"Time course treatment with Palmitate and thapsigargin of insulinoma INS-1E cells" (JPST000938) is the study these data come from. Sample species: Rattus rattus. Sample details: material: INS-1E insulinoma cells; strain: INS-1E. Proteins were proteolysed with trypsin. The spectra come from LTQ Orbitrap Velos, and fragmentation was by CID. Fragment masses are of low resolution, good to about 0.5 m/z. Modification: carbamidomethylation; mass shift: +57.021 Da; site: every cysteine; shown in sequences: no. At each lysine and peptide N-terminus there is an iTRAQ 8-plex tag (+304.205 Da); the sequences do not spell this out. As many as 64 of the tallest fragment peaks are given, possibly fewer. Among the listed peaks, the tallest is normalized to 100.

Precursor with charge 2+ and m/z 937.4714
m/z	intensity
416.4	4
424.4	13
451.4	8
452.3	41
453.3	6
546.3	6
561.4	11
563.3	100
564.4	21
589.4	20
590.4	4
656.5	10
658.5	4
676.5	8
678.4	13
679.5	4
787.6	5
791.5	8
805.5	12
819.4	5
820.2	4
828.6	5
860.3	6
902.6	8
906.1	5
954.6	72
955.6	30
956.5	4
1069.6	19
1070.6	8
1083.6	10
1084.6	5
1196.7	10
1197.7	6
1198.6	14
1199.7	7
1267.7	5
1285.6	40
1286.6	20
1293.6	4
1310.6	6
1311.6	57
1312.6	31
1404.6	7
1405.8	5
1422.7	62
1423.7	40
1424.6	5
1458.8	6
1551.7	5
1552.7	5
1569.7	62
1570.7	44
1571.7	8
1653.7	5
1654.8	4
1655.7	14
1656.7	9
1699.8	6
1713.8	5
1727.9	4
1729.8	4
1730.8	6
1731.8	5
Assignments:
416.4: y3
563.3: y4
678.4: y5
791.5: y6
954.6: y7
1069.6: y8
1198.6: y9
1285.6: y10
1422.7: y11
452.3: b1
589.4: b2
676.5: b3
805.5: b4
1083.6: b6
1196.7: b7
1311.6: b8
656.5: b8 2+
1458.8: b9
1699.8: b11
546.3: y4-NH3
1267.7: y10-H2O
1405.8: y11-NH3
658.5: b3-H2O
787.6: b4-H2O
902.6: b5-H2O
1293.6: b8-H2O
424.4: a1
561.4: a2
453.3: b1 iso1
564.4: y4 iso1
590.4: b2 iso1
679.5: y5 iso1
955.6: y7 iso1
1070.6: y8 iso1
1084.6: b6 iso1
1197.7: b7 iso1
1199.7: y9 iso1
1286.6: y10 iso1
1312.6: b8 iso1
1423.7: y11 iso1
Sequences that fit:
1. FHSEDYIDFLQR [99%]
Molecular formula: C79[13C]7H124N21[15N]O25 | Monoisotopic mass: 1872.9313 Da | Error: -1.6 ppm | Bond coverage: 10 of 11 | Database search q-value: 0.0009 | Order taken from the database: L10-Q11